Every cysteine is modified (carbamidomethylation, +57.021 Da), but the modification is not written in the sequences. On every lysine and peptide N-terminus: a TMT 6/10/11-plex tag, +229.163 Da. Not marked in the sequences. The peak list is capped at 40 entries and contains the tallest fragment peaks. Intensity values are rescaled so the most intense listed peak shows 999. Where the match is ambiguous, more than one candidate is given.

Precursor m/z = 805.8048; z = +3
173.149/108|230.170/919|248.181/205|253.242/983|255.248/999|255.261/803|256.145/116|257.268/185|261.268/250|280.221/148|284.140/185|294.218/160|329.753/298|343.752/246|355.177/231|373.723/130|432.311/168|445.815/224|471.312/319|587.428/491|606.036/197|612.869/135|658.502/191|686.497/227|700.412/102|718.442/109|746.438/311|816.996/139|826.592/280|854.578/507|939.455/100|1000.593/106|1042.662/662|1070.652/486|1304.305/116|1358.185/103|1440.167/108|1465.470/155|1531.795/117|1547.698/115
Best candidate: KVPASEPGSFKPWALN (about even, 55%)
Neutral mass: 2414.393 Da
Annotation:
| m/z | ion |
|---|---|
| 230.170 | tag ion |
| 294.218 | b1++ |
| 343.752 | b2++ |
| 355.177 | internal PWA |
| 471.312 | b5++ |
| 587.428 | b1+ |
| 612.869 | b8++ |
| 658.502 | a2+ |
| 686.497 | b2+ |
| 746.438 | internal PGSFK |
| 826.592 | a4+ |
| 854.578 | b4+ |
| 1042.662 | a6+ |
| 1070.652 | b6+ |

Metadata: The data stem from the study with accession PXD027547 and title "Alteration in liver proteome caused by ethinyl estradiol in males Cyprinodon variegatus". The sample material stems from Cyprinodon variegatus. Recorded for this sample: run type: fraction series; material: liver; sex: male; TMT mix: 5 ethinyl estradiol 100 ng/L pools and 5 solvent control (DMSO) pools; time: 7 days exposure. Peptides were produced with trypsin as the protease. Instrument = LTQ Orbitrap Elite.